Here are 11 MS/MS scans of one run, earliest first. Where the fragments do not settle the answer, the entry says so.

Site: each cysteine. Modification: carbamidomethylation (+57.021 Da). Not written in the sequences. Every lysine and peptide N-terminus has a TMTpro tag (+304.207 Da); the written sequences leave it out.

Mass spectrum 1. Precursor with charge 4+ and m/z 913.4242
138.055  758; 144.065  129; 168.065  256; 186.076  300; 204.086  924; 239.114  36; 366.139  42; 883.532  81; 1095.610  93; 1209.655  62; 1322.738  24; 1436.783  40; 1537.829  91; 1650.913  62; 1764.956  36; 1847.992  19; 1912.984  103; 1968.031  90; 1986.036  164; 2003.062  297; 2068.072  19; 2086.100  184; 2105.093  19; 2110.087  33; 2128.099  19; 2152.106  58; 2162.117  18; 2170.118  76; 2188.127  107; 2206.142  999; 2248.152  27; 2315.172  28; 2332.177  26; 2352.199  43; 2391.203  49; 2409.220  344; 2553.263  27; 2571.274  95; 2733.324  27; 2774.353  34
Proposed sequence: unidentified
Measured neutral mass: 3649.668 Da

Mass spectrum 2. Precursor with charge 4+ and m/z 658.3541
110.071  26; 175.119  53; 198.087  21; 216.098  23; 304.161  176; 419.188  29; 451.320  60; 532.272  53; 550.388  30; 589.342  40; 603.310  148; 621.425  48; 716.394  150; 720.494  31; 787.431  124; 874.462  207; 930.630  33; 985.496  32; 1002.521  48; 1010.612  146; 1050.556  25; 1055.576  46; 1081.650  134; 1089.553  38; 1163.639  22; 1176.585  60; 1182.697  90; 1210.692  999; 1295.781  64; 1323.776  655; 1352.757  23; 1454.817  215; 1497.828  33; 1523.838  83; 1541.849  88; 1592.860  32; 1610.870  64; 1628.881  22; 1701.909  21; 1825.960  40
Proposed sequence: KASDAEIMSSQSALALDER (confident, 99%)
Theoretical neutral mass: 2629.3878 Da | Intensity explained: 89% | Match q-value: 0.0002 | Measured neutral mass: 2629.387 Da
Interpreted peaks: 175.119 [y1], 198.087 [internal SQ-H2O], 216.098 [internal SQ], 304.161 [y2], 419.188 [y3], 532.272 [y4], 603.310 [y5], 716.394 [y6], 787.431 [y7], 874.462 [y8], 985.496 [y9-NH3], 1002.521 [y9], 1010.612 [b4], 1081.650 [b5], 1089.553 [y10], 1176.585 [y11], 1182.697 [a6], 1210.692 [b6], 1295.781 [a7], 1323.776 [b7], 1454.817 [b8], 1523.838 [b9-H2O], 1541.849 [b9], 1610.870 [b10-H2O], 1628.881 [b10], 1825.960 [b12-H2O]

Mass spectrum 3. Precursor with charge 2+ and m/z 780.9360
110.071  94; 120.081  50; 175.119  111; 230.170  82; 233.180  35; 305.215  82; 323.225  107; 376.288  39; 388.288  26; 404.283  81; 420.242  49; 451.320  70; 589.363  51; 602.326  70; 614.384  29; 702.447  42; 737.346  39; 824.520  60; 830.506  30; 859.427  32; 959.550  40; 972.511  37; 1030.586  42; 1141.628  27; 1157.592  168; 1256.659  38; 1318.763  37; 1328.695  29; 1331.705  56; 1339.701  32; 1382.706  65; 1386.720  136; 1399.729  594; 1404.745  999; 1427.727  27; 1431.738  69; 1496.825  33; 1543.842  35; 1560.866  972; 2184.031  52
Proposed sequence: VGQLQEALNER (confident, 99%)
Theoretical neutral mass: 1559.8592 Da | Intensity explained: 39% | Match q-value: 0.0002 | Measured neutral mass: 1559.857 Da
Interpreted peaks: 175.119 [y1], 305.215 [cleaved tag], 376.288 [a1], 404.283 [b1], 589.363 [b3], 602.326 [y5], 702.447 [b4], 830.506 [b5], 859.427 [y7], 959.550 [b6], 972.511 [y8], 1030.586 [b7], 1157.592 [y10], 1560.866 [precursor]

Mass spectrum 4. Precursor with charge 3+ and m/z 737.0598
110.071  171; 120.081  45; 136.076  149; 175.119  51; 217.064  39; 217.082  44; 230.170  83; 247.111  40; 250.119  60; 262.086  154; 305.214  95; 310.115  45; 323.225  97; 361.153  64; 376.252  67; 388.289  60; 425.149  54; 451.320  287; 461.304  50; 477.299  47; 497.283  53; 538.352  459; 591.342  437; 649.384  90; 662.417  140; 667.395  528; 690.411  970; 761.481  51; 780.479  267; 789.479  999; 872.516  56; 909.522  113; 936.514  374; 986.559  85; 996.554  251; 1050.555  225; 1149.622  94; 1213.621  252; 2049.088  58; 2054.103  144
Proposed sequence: ATNVVM[+15.9949]NYSEIESK (confident, 99%)
Theoretical neutral mass: 2208.1593 Da | Intensity explained: 87% | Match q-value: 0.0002 | Measured neutral mass: 2208.158 Da
Interpreted peaks: 136.076 [Y immonium], 217.082 [internal SE], 247.111 [internal VM[+15.9949]], 262.086 [internal M[+15.9949]N], 305.214 [cleaved tag], 361.153 [internal VM[+15.9949]N], 376.252 [b1], 425.149 [internal M[+15.9949]NY], 451.320 [y1], 477.299 [b2], 538.352 [y2], 591.342 [b3], 649.384 [y3-H2O], 662.417 [a4], 667.395 [y3], 690.411 [b4], 761.481 [a5], 780.479 [y4], 789.479 [b5], 872.516 [b6-CH4SO], 909.522 [y5], 936.514 [b6], 986.559 [b7-CH4SO], 996.554 [y6], 1050.555 [b7], 1149.622 [b8-CH4SO], 1213.621 [b8]

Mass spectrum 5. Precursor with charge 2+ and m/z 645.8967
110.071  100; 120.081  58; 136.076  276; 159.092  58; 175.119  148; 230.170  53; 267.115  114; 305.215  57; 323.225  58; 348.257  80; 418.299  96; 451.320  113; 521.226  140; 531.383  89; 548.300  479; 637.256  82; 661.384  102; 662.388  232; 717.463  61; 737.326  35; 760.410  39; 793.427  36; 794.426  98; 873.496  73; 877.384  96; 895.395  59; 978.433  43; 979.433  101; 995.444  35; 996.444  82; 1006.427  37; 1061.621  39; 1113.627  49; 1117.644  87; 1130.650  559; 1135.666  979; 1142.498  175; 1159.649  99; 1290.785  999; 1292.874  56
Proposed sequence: LLWQTAVR (probable, 90%)
Theoretical neutral mass: 1289.7780 Da | Intensity explained: 26% | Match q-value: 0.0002 | Measured neutral mass: 1289.779 Da
Interpreted peaks: 159.092 [W immonium], 175.119 [y1], 305.215 [cleaved tag], 418.299 [b1], 531.383 [b2], 717.463 [b3], 760.410 [y6], 873.496 [y7], 1290.785 [precursor]

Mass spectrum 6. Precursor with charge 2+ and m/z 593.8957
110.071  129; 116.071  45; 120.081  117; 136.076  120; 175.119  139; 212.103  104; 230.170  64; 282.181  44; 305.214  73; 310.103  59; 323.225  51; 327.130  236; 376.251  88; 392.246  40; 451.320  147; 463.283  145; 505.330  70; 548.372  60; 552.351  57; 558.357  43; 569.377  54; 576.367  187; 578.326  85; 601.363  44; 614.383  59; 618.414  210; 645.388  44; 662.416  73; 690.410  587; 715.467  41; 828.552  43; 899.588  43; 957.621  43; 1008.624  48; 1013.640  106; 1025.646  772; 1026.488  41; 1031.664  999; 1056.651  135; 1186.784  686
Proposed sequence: SLLPLALR (probable, 90%)
Theoretical neutral mass: 1185.7770 Da | Intensity explained: 24% | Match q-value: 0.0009 | Measured neutral mass: 1185.777 Da
Interpreted peaks: 175.119 [y1], 305.214 [cleaved tag], 392.246 [b1], 505.330 [b2], 552.351 [y5-NH3], 569.377 [y5], 618.414 [b3], 715.467 [b4], 828.552 [b5], 899.588 [b6], 1186.784 [precursor]

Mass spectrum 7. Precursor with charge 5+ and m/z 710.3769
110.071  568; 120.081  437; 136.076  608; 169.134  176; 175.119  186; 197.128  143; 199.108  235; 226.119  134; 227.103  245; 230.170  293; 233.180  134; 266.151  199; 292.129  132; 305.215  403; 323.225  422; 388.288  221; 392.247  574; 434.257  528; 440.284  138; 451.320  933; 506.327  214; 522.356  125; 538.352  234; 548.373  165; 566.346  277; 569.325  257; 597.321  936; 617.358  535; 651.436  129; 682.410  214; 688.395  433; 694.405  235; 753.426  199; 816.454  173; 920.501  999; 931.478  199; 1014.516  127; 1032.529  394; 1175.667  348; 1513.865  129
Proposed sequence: SPQAQDTPVSIAGGQTGCTIQLLPEQDK (probable, 90%)
Theoretical neutral mass: 3546.8485 Da | Intensity explained: 41% | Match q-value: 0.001 | Measured neutral mass: 3546.848 Da
Interpreted peaks: 305.215 [cleaved tag], 392.247 [b1], 451.320 [y1], 566.346 [y2], 617.358 [b3], 688.395 [b4], 694.405 [y3], 816.454 [b5], 920.501 [y5], 931.478 [b6], 1014.516 [b7-H2O], 1032.529 [b7]

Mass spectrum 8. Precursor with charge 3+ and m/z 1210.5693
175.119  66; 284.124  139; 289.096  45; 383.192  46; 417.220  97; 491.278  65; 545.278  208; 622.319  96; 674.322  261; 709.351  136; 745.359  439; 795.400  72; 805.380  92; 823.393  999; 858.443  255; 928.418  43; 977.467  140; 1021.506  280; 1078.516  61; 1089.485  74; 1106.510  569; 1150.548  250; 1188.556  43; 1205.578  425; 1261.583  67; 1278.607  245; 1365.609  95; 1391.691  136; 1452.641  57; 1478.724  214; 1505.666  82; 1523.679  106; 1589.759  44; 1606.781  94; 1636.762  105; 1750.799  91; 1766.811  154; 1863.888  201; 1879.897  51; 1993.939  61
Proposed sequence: GEMSNPGEVCSALNLCQSLQEYLAEQNQR (confident, 99%)
Theoretical neutral mass: 3628.6881 Da | Intensity explained: 99% | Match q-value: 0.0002 | Measured neutral mass: 3628.686 Da
Interpreted peaks: 175.119 [y1], 284.124 [internal PGE], 289.096 [internal CQ], 383.192 [internal PGEV], 417.220 [y3], 491.278 [b2], 545.278 [y4], 622.319 [b3], 674.322 [y5], 709.351 [b4], 745.359 [y6], 795.400 [a5], 805.380 [b5-H2O], 823.393 [b5], 858.443 [y7], 977.467 [b7], 1021.506 [y8], 1078.516 [a8], 1089.485 [b8-NH3], 1106.510 [b8], 1150.548 [y9], 1188.556 [b9-NH3], 1205.578 [b9], 1261.583 [y10-NH3], 1278.607 [y10], 1365.609 [b10], 1391.691 [y11], 1452.641 [b11], 1478.724 [y12], 1505.666 [b12-H2O], 1523.679 [b12], 1589.759 [y13-NH3], 1606.781 [y13], 1636.762 [b13], 1750.799 [b14], 1766.811 [y14], 1863.888 [b15], 1879.897 [y15], 1993.939 [y16]

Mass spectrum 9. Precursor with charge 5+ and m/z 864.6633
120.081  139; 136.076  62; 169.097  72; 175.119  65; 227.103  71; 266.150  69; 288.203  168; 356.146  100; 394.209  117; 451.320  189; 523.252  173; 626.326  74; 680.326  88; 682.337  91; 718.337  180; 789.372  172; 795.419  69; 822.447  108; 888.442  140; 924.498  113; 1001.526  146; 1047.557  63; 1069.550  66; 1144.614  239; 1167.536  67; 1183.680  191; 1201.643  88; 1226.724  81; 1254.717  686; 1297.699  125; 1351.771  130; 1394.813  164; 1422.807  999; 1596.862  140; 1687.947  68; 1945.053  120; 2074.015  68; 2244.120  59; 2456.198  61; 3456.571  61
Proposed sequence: RVEFVTFAPAPPAQEVPEEPVGAPAVQSILVAGEEDIR (probable, 90%)
Theoretical neutral mass: 4318.2810 Da | Intensity explained: 73% | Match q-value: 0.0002 | Measured neutral mass: 4318.280 Da
Interpreted peaks: 120.081 [F immonium], 169.097 [internal AP], 175.119 [y1], 227.103 [internal PE], 266.150 [internal PAP], 288.203 [y2], 356.146 [internal PEE], 394.209 [internal PPAQ], 523.252 [internal PPAQE], 718.337 [y6], 789.372 [y7], 888.442 [y8], 1001.526 [y9], 1183.680 [b7], 1201.643 [y11], 1226.724 [a8], 1254.717 [b8], 1351.771 [b9], 1394.813 [a10], 1422.807 [b10], 1596.862 [y15], 1687.947 [b13], 1945.053 [b15]

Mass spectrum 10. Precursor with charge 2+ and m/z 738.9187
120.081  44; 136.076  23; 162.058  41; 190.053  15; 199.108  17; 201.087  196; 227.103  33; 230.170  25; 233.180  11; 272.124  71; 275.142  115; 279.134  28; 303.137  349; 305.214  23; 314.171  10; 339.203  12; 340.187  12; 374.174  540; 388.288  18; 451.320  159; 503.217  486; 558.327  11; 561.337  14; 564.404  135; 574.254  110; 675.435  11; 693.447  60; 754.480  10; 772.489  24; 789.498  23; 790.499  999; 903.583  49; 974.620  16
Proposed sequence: not identified
Measured neutral mass: 1475.823 Da

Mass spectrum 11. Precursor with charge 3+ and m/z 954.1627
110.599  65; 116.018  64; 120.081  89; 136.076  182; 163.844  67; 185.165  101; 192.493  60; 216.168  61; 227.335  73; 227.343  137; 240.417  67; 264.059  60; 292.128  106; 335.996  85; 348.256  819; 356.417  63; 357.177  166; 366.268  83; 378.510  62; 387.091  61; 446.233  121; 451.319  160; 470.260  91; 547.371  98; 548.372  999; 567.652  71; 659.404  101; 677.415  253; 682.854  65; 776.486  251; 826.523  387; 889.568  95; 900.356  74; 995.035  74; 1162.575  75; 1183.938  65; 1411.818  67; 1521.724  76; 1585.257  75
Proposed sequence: no peptide assigned
Measured neutral mass: 2859.466 Da

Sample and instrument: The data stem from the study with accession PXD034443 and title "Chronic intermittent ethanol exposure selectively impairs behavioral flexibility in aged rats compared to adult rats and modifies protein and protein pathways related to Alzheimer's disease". The sample comes from Rattus norvegicus. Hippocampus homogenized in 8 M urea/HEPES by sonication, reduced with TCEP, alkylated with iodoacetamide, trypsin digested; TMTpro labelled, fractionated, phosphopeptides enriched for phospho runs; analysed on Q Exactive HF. Sample details: material: hippocampus; time: young adult (8 weeks old at start); tmt mix: ethanol gavage and water gavage rats; fraction: 22. The peptides result from digestion with trypsin. Measured on Q Exactive HF.